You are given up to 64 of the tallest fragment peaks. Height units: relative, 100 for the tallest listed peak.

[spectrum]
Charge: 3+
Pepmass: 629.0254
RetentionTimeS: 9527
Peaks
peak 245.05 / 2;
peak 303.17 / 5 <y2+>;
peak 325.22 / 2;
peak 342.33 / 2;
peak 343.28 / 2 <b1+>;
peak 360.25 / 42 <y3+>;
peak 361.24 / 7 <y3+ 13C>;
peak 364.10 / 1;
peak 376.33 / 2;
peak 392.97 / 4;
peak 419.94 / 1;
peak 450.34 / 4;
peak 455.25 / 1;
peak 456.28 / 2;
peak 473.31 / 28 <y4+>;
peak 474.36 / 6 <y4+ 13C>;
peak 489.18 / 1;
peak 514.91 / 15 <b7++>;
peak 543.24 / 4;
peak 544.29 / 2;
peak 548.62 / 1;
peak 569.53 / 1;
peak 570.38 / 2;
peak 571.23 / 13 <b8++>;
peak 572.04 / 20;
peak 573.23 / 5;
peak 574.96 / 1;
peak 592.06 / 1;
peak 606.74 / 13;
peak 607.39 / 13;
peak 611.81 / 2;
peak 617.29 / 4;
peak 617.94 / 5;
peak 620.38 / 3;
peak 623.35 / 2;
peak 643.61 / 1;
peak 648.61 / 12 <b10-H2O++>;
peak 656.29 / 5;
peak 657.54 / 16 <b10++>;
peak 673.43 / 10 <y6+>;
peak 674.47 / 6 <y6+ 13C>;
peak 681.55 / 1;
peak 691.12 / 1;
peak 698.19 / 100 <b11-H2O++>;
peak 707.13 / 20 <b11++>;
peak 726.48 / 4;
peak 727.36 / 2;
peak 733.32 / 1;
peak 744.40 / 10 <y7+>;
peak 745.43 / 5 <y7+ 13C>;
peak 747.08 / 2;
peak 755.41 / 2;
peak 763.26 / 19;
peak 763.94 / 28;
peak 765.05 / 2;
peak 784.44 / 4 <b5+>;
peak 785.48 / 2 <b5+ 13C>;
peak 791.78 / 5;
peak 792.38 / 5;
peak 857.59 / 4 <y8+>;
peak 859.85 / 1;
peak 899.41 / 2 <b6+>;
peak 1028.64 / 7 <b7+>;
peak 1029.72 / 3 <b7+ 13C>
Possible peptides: {"(tmt)-IAELQDELATVLGQR": 0.99}
PTMs: a TMT 6/10/11-plex tag on the N-terminus | Calculated mass: 1884.0519 Da | Intensity explained: 64% | Taxon: Paratrimastix pyriformis

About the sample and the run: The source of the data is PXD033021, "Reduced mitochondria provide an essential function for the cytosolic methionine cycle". This one is from Paratrimastix pyriformis. Conditions of this sample: material: cells; tmt channels: differential centrifugation subcellular fractions (LOPIT). The protease used was trypsin. Fragmentation: CID; instrument: Orbitrap Fusion. Fragments were measured at unit resolution, so match them within 0.5 m/z.